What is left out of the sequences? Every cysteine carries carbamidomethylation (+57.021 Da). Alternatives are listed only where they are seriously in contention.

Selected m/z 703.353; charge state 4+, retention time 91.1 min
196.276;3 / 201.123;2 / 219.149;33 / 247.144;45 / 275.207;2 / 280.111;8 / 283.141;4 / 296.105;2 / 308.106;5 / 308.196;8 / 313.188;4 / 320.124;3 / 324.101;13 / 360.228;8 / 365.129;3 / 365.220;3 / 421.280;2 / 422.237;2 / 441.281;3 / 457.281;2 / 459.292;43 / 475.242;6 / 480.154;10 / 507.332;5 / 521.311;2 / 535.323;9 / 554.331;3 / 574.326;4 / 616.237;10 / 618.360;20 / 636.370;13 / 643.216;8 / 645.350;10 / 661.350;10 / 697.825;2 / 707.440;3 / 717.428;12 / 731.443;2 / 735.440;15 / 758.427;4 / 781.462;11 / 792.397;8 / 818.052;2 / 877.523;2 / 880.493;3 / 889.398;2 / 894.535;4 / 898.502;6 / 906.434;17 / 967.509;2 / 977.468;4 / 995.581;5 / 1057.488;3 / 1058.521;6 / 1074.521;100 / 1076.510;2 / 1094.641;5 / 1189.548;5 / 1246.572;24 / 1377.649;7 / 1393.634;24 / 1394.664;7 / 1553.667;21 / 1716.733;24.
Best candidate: VFLPPIGGLTVYCFGDPANMSDPSKK
Confidence: 99%
Could also be: none
PTMs: only the fixed ones
Formula: C128H196N30O37S2
Protein: GTP cyclohydrolase II (SMACR_07018, A0A8S8ZCW7)
Residues: 303-328
Species: Sordaria macrospora
Order taken from the database: V1-F2, I6-G8, S21-D22, P23-S24
Ion assignments: int TV at 201.12; a2 at 219.15; b2 at 247.14; y2 at 275.21; int CF-CO at 280.11; int PAN at 283.14; int YC-CO at 296.11; int CF at 308.11; int LPP at 308.20; int PSK at 313.19; int FGD at 320.12; int YC at 324.10; b3 at 360.23; int CFG at 365.13; int PPIG at 365.22; int LPPI at 421.28; int PPIGG at 422.24; y4-H2O at 441.28; b4 at 457.28; y4 at 459.29; int CFGD at 480.15; int PPIGGL at 535.32; b5 at 554.33; int PANMSD at 616.24; y6 at 661.35; b8 at 781.46; y7 at 792.40; y8-NH3 at 889.40; b9 at 894.54; y8 at 906.43; y9 at 977.47; b10 at 995.58; y10-NH3 at 1057.49; y10 at 1074.52; y11 at 1189.55; y12 at 1246.57; y13 at 1393.63; y14 at 1553.67; y15 at 1716.73

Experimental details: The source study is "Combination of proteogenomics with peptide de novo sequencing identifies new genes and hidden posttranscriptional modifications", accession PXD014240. Source species: Sordaria macrospora. Experimental condition: strain: R19027 (wild type); genotype: wild type; genome: PRJNA391581; material: mycelium; time: 7 days; medium: BMM liquid medium; method: trypsin digestion, pH 8. For digestion, trypsin was used.